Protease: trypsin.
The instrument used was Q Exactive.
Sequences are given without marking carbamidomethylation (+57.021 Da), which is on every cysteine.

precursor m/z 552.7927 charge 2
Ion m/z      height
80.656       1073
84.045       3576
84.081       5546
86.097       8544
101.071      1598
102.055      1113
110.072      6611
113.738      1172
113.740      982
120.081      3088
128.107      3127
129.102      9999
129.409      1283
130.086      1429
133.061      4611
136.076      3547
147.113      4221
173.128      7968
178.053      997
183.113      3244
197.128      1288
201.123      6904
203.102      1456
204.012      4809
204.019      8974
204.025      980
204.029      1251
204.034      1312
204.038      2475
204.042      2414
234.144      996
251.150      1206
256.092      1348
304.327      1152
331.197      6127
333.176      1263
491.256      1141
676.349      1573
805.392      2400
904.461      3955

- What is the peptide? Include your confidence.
  VTVETLEGEK (very strong)

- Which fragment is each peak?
  y1-H2O 129.102 | immonium L/I 86.097 | a2 173.128 | b2 201.123 | immonium K-NH3 84.081 | y1 147.113 | y8 904.461 | immonium E-H2O 84.045 | b2-H2O 183.113 | y7 805.392 | y6 676.349 | y1-NH3 130.086 | y3 333.176 | immonium E 102.055

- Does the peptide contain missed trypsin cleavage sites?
  None.

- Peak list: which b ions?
  b2.

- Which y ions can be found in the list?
  y1, y3, y6, y7 and y8.